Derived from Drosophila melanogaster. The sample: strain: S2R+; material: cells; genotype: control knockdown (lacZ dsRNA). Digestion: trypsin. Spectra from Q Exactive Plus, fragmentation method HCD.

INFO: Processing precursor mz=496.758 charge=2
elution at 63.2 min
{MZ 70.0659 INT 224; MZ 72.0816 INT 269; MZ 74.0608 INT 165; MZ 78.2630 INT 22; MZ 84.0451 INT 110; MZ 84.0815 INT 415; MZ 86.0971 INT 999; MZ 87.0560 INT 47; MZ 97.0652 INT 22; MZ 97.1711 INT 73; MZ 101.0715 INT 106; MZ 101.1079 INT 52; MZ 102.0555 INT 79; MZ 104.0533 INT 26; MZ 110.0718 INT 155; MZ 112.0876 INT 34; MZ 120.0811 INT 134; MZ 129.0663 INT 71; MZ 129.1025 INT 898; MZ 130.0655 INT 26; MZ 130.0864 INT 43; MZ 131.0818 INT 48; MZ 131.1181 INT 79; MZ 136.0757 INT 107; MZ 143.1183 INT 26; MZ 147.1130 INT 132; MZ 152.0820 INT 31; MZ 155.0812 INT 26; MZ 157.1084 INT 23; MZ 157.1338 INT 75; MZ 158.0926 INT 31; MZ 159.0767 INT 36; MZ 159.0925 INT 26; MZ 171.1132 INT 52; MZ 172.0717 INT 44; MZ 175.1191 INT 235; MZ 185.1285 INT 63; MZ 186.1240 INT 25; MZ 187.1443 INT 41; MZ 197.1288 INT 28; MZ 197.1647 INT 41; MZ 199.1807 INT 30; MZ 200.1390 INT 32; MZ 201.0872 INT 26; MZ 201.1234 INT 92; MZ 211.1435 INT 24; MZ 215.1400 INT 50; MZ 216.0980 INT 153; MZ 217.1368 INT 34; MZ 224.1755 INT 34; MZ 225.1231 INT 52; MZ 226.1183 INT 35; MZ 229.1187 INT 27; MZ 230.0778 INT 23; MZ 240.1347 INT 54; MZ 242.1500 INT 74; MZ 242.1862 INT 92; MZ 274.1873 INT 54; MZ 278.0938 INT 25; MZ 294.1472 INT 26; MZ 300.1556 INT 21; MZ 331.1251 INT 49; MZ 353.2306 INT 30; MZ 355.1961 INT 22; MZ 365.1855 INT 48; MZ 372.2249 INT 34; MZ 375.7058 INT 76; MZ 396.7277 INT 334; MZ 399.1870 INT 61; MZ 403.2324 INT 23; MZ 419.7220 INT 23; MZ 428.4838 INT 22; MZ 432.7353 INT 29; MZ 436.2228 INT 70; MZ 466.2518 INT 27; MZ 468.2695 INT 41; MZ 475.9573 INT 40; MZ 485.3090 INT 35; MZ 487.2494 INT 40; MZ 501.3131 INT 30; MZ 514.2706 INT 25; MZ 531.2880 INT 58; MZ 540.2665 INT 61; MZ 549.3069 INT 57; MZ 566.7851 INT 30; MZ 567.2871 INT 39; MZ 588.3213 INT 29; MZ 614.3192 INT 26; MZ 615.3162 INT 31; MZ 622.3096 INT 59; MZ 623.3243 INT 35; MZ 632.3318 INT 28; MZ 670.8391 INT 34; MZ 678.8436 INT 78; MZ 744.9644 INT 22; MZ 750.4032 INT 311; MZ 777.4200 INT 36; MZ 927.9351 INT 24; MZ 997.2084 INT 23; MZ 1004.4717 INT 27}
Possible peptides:
- TNDLLAAM(ox)K | almost certain, 99%
Molecular formula: C41H73N11O15S
Monoisotopic mass: 991.5008 Da
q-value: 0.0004
Source protein: Helicase with zinc finger, isoform B (Helz, Q9VUH9)
Location: 245-253
Taxon: Drosophila melanogaster
Annotation:
a1+	74.0608
immonium K-NH3	84.0815
immonium L/I	86.0971
immonium N	87.0560
immonium K	101.1079
immonium M	104.0533
y1-H2O+	129.1025
y1-NH3+	130.0864
y1+	147.1130
b2+	216.0980
y2+	294.1472
b3+	331.1251
y3+	365.1855
y4-CH4SO+	372.2249
y4+	436.2228
y5-CH4SO+	485.3090
b5-NH3+	540.2665
y5+	549.3069
y7+	777.4200